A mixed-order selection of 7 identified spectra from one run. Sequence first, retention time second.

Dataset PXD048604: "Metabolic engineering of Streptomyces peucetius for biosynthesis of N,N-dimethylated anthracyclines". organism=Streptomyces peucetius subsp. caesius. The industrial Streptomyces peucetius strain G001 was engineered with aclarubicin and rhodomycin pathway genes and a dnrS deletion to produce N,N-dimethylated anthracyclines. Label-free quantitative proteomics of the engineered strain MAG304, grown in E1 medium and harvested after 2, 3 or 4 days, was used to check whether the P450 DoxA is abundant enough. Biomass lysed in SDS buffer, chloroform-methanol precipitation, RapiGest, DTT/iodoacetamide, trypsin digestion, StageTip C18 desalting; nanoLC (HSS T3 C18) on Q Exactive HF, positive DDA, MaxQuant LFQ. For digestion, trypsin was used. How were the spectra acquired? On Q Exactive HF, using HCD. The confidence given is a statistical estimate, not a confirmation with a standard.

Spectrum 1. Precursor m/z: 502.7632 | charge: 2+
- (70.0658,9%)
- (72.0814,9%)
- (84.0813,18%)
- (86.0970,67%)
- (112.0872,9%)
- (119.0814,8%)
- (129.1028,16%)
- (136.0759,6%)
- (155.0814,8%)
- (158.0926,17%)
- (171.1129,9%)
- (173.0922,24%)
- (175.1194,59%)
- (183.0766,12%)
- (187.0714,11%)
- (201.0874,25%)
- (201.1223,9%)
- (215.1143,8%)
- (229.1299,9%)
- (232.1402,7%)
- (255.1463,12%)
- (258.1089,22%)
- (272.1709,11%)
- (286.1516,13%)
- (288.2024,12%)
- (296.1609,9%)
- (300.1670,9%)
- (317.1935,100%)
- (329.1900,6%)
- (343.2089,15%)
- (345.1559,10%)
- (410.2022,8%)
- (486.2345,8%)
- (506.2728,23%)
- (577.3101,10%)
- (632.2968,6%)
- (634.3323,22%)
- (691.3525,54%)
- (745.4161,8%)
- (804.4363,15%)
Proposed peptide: EALGGAYAPR (confidence 0.99)
Peak annotations: 175.1194 y1; 272.1709 y2; 343.2089 y3; 506.2728 y4; 577.3101 y5; 634.3323 y6; 691.3525 y7; 804.4363 y8; 201.0874 b2; 158.0926 y1-NH3; 255.1463 y2-NH3; 183.0766 b2-H2O; 296.1609 b3-H2O; 410.2022 b5-H2O; 173.0922 a2; 171.1129 internal LG; 70.0658 imm. P; 86.0970 imm. L/I; 112.0872 imm. R-NH3; 136.0759 imm. Y
Eluted at 28.1 min

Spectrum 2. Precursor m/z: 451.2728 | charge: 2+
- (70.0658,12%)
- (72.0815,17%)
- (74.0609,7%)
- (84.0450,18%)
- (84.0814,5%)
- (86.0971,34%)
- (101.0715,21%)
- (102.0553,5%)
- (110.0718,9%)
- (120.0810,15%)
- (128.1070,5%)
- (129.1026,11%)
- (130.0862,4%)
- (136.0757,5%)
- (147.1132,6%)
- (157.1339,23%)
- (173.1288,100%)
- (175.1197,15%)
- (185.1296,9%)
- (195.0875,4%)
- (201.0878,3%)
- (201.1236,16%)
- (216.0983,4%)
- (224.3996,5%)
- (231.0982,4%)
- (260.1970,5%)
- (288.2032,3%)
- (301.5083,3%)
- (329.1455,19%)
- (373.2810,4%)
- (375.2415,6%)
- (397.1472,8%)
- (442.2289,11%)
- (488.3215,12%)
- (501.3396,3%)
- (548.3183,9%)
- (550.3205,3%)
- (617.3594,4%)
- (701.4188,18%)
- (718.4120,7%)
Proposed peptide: TVAEQLIK (confidence 0.99)
Peak annotations: 147.1132 y1; 260.1970 y2; 373.2810 y3; 501.3396 y4; 701.4188 y6; 201.1236 b2; 129.1026 y1-H2O; 130.0862 y1-NH3; 74.0609 a1; 173.1288 a2; 201.0878 internal AE; 329.1455 internal AEQ; 442.2289 internal AEQL; 72.0815 imm. V; 84.0450 imm. E-H2O; 84.0814 imm. K-NH3; 86.0971 imm. L/I; 101.0715 imm. Q; 102.0553 imm. E
Eluted at 32.7 min

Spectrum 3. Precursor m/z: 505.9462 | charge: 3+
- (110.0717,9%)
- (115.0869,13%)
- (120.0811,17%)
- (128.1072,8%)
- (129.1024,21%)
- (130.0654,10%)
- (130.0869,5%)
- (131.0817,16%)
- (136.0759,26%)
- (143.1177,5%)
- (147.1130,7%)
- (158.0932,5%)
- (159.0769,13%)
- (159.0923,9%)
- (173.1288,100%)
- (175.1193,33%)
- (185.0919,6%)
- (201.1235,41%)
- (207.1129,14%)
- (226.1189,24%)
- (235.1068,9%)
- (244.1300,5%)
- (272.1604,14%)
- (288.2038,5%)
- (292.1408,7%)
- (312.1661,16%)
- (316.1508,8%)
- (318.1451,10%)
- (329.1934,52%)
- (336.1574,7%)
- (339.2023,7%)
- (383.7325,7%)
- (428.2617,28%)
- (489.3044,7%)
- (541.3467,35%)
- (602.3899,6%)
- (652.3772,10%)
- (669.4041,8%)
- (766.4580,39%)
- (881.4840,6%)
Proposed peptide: SIAYTVDPQLVPGR (confidence 0.99)
Peak annotations: 175.1193 y1; 329.1934 y3; 428.2617 y4; 541.3467 y5; 669.4041 y6; 766.4580 y7; 383.7325 y7++; 881.4840 y8; 201.1235 b2; 272.1604 b3; 158.0932 y1-NH3; 312.1661 y3-NH3; 652.3772 y6-NH3; 173.1288 a2; 207.1129 internal AY-CO; 226.1189 internal PQ; 235.1068 internal AY; 316.1508 internal TVD; 318.1451 internal AYT-H2O; 336.1574 internal AYT; 339.2023 internal PQL; 136.0759 imm. Y
Eluted at 46.1 min

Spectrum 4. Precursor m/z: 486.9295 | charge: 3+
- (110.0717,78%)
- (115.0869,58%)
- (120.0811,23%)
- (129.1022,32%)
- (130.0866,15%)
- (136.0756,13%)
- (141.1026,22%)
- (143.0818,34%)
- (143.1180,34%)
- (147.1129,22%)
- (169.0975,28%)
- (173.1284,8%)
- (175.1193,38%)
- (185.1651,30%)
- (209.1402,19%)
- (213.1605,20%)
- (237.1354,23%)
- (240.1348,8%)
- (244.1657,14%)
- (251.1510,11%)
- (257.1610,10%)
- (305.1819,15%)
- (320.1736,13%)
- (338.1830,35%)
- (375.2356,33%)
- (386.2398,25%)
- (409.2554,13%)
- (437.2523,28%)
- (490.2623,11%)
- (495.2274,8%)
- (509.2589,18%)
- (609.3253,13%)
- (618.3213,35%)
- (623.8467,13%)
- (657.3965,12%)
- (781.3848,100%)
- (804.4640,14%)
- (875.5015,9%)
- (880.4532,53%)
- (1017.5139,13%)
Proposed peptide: AAVSLHVYGADISR (confidence 0.99)
Peak annotations: 175.1193 y1; 375.2356 y3; 490.2623 y4; 618.3213 y6; 781.3848 y7; 880.4532 y8; 1017.5139 y9; 509.2589 y9++; 143.0818 b2; 115.0869 a2; 209.1402 internal HV-CO; 237.1354 internal HV; 251.1510 internal LH; 320.1736 internal SLH-H2O; 338.1830 internal SLH; 437.2523 internal VSLH; 110.0717 imm. H; 136.0756 imm. Y
Eluted at 38.5 min

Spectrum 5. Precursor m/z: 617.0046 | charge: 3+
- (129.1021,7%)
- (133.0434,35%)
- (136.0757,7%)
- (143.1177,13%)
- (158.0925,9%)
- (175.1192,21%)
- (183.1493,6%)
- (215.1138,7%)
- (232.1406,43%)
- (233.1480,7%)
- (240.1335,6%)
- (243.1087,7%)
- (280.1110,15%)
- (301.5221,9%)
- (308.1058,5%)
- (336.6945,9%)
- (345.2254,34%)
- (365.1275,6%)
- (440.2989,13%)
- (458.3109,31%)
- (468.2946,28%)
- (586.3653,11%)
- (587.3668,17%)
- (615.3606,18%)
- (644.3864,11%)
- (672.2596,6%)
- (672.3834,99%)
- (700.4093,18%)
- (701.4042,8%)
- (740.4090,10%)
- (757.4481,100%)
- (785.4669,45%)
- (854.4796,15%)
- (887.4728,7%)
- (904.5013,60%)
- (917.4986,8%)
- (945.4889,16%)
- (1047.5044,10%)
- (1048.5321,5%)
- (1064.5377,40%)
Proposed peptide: RTPLFGIC(+57.02)FGNQLLGR (confidence 0.99)
Peak annotations: 175.1192 y1; 232.1406 y2; 345.2254 y3; 458.3109 y4; 586.3653 y5; 700.4093 y6; 904.5013 y8; 1064.5377 y9; 468.2946 b4; 615.3606 b5; 672.3834 b6; 336.6945 b6++; 785.4669 b7; 945.4889 b8; 158.0925 y1-NH3; 215.1138 y2-NH3; 440.2989 y4-H2O; 740.4090 y7-NH3; 887.4728 y8-NH3; 1047.5044 y9-NH3; 587.3668 a5; 644.3864 a6; 917.4986 a8; 243.1087 internal NQ; 280.1110 internal C(+57.02)F-CO; 308.1058 internal C(+57.02)F; 365.1275 internal C(+57.02)FG; 133.0434 imm. C(cam)
Eluted at 60.9 min

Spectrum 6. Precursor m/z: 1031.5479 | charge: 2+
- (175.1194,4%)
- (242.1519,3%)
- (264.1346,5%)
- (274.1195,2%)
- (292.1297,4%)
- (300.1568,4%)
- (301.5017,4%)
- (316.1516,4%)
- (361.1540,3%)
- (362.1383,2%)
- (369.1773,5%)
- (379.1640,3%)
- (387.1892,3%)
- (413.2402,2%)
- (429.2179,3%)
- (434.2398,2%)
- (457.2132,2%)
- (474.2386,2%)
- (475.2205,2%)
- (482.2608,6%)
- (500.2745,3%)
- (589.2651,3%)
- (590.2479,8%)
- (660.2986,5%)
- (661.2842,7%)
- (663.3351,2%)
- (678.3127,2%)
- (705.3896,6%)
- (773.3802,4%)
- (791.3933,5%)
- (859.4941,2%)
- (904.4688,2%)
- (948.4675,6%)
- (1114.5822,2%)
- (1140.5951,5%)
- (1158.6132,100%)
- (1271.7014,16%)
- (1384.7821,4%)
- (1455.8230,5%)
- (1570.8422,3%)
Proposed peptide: QYSLDALIPIGGEGTLTASR (confidence 0.99)
Peak annotations: 175.1194 y1; 434.2398 y4; 705.3896 y7; 948.4675 y10; 1158.6132 y12; 1271.7014 y13; 1384.7821 y14; 1455.8230 y15; 1570.8422 y16; 292.1297 b2; 379.1640 b3; 678.3127 b6; 791.3933 b7; 904.4688 b8; 1140.5951 y12-H2O; 274.1195 b2-H2O; 361.1540 b3-H2O; 362.1383 b3-NH3; 474.2386 b4-H2O; 475.2205 b4-NH3; 589.2651 b5-H2O; 590.2479 b5-NH3; 660.2986 b6-H2O; 661.2842 b6-NH3; 773.3802 b7-H2O; 264.1346 a2; 300.1568 internal LDA; 316.1516 internal SLD; 387.1892 internal SLDA; 413.2402 internal LDAL
Eluted at 63.2 min

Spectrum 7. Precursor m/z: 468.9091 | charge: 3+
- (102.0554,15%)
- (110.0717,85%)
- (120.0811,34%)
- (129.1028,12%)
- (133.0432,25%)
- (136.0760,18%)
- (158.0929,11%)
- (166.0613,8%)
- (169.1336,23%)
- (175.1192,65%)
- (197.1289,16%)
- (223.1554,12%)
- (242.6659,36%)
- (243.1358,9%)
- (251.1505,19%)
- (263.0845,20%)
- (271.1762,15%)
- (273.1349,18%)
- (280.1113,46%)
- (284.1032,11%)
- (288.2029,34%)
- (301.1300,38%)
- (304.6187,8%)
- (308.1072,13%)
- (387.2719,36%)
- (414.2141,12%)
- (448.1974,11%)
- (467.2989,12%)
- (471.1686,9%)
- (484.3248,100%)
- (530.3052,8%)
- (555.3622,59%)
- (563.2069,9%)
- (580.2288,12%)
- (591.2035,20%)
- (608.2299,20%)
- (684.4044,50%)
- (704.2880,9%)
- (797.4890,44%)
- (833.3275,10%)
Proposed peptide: C(+57.02)FYHLEAPVLR (confidence 0.99)
Peak annotations: 175.1192 y1; 288.2029 y2; 387.2719 y3; 484.3248 y4; 242.6659 y4++; 555.3622 y5; 684.4044 y6; 797.4890 y7; 308.1072 b2; 471.1686 b3; 608.2299 b4; 304.6187 b4++; 158.0929 y1-NH3; 271.1762 y2-NH3; 467.2989 y4-NH3; 133.0432 a1; 280.1113 a2; 169.1336 internal PV-CO; 197.1289 internal PV; 223.1554 internal HL-CO; 243.1358 internal LE; 251.1505 internal HL; 273.1349 internal YH-CO; 301.1300 internal YH; 414.2141 internal YHL; 448.1974 internal FYH; 102.0554 imm. E; 110.0717 imm. H; 120.0811 imm. F; 136.0760 imm. Y
Eluted at 46.2 min